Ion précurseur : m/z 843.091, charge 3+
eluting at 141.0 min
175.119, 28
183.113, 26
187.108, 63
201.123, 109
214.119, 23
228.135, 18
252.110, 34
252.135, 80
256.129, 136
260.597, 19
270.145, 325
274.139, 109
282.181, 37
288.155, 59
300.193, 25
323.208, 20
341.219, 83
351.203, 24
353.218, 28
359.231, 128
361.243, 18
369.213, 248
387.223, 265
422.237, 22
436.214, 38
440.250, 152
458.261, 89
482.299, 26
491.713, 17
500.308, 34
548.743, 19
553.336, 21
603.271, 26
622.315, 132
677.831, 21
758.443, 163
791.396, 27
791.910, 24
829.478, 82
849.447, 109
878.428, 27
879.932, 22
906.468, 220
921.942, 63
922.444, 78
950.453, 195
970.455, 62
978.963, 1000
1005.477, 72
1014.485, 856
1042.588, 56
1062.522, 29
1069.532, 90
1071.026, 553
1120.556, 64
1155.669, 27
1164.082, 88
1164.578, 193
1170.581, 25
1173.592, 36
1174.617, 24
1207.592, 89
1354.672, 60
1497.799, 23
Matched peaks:
- 175.12: y1 +R
- 436.21: y4 +SSS
- 622.32: y6 +SV
- 849.45: y9 +GGL
- 906.47: y10 +G
- 1069.53: y11 +Y
- 1170.58: y12 +T
- 1354.67: y14 +PS
- 677.83: y14++
- 791.40: y16++ +RA
- 878.43: y17++ +C[Propionamide]
- 921.94: y18++ +S
- 950.45: y19++ +G
- 978.96: y20++ +G
- 1014.49: y21++ +A
- 1071.03: y22++ +L
- 1120.56: y23++ +V
- 1164.08: y24++ +S
- 1207.59: y25++ +S
- 201.12: b2 +IS
- 288.16: b3 +S
- 387.22: b4 +V
- 500.31: b5 +L
- 1173.59: b12
- 970.46: y20-NH3++
- 1005.48: y21-H2O++
- 1062.52: y22-NH3++
- 183.11: b2-H2O
- 270.15: b3-H2O
- 369.21: b4-H2O
- 482.30: b5-H2O
- 553.34: b6-H2O
- 359.23: a4
- 187.11: internal-SV
- 228.14: internal-GGL
- 256.13: internal-APS
- 274.14: internal-SSV
- 282.18: internal-SVL-H2O
- 300.19: internal-SVL
- 341.22: internal-VLAG
- 922.44: y18++ isotope
- 1164.58: y24++ isotope
Suggested sequence: ISSVLAGGSC[Propionamide]RAPSTYGGGLSVSSSR (90%)
Modifications: propionamide on C10; Molecular formula: C104H175N33O38S; Calculated monoisotopic mass: 2526.2496 Da; Backbone bonds with an ion: 18 of 25; Protein: Keratin, type I cytoskeletal 14 (KRT14, P02533); Protein positions: 31-56; Taxon: Homo sapiens; Order taken from the database: R11-A12, P13-S14, G18-L20, S21-V22

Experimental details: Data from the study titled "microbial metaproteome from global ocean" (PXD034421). Species of origin: Escherichia coli. Seawater filtered to >0.8, 0.2-0.8 and <0.2 µm fractions; urea/thiourea lysis, bead-beating, FASP trypsin digestion, C18 desalting; 90 min nanoLC gradient, Q Exactive, DDA. Conditions of this sample: material: seawater plankton. Cleavage enzyme: trypsin. The measurements were made on Q Exactive.